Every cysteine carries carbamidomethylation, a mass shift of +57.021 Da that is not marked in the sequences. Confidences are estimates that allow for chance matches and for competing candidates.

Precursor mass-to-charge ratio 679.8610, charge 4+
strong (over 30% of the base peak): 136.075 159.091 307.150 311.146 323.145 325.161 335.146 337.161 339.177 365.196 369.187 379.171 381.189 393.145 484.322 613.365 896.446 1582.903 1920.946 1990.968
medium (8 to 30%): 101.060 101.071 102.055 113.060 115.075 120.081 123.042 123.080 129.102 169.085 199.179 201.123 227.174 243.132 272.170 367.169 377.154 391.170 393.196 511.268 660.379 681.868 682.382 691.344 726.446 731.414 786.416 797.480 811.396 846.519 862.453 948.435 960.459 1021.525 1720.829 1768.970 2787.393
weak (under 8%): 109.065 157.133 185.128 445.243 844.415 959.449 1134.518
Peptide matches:
- SKAM[Oxidation]TGVEQWPYRAVAQALEVIPR [strong, 90%]
Theoretical neutral mass: 2715.4167 Da
Error: -0.6 ppm
Backbone bonds with an ion: 11 of 23
Residues whose order the peaks leave open: S1-V7, E8-Q9, P11-A14, V21-I22, P23-R24
Peak identities: y5 = 613.365; y14 = 1582.903; b18 = 1990.968; y4 = 484.322; b16++ = 896.446; immonium Y = 136.075; immonium W = 159.091; b15 = 1720.829; immonium Q = 101.071; y6 = 726.446; y2 = 272.170; y7 = 797.480; b9 = 948.435; b17++ = 960.459; b14++ = 811.396; y15 = 1768.970; immonium E = 102.055; b7 = 691.344; b10 = 1134.518

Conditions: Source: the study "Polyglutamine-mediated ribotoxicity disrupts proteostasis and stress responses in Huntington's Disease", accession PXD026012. The study's record names Homo sapiens and Mus musculus. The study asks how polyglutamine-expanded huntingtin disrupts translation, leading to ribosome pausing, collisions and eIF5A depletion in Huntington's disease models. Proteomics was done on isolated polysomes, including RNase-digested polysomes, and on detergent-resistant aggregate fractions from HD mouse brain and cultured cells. Conditions of this sample: method: HCD, Orbitrap MS/MS peak list (MaxQuant). Cleaved with trypsin. Peaks come from MaxQuant's processed lists, in which most multiply charged fragments are given as 1+.